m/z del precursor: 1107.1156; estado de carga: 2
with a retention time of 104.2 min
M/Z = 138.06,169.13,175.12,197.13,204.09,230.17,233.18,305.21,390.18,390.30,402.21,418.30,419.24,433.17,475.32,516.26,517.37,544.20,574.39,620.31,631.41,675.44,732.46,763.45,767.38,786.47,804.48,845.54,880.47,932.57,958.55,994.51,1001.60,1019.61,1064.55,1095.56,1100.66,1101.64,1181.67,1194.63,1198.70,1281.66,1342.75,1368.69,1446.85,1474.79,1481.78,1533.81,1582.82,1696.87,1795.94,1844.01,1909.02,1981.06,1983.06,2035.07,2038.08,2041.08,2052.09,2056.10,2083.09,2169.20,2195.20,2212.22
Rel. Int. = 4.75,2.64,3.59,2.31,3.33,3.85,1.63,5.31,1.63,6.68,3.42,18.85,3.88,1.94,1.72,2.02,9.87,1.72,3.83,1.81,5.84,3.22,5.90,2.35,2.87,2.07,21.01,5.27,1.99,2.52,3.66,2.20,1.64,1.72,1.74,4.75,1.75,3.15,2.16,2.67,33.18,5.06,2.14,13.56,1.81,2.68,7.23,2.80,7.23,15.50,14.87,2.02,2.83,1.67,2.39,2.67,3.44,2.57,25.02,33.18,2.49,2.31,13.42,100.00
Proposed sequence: (tmtpro)-LVNTLSSVTNLFSNPFR
Estimated probability: 99%
Alternative assignments: none found
Modified residues: a TMTpro tag on the N-terminus; Monoisotopic mass: 2212.2177 Da; Mass error: -0.5 ppm; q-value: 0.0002; Protein's organism: Rattus norvegicus; Order not fixed by the main ion series: S13-N14, P15-F16
Fragment annotation: 175.12 y1, 305.21 intact tag, 390.30 a1, 402.21 y3-NH3, 418.30 b1, 419.24 y3, 516.26 y4-NH3, 517.37 b2, 620.31 y5, 631.41 b3, 732.46 b4, 767.38 y6, 845.54 b5, 880.47 y7, 932.57 b6, 994.51 y8, 1001.60 b7-H2O, 1019.61 b7, 1095.56 y9, 1100.66 b8-H2O, 1101.64 b8-NH3, 1194.63 y10, 1281.66 y11, 1368.69 y12, 1446.85 b11, 1481.78 y13, 1582.82 y14, 1696.87 y15, 1795.94 y16
Probably mixed in: (tmtpro)-GLVTEPGPSSLMPVLGYDPPQLYLAQLR [z=3] - 475.32 b2, 574.39 b3, 675.44 b4, 763.45 y6, 804.48 b5, 958.55 b7, 1198.70 y10, 1342.75 b11, 1533.81 y13

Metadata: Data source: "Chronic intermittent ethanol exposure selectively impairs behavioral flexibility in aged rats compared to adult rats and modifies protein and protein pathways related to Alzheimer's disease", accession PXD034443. Biological source: Rattus norvegicus. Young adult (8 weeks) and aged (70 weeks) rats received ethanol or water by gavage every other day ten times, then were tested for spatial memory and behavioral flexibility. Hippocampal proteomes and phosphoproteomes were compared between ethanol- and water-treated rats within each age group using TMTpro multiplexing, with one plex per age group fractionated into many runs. The sample: material: hippocampus; time: young adult (8 weeks old at start); tmt mix: ethanol gavage and water gavage rats; fraction: 11. Proteins were cut into peptides with trypsin. Acquisition instrument: Q Exactive HF.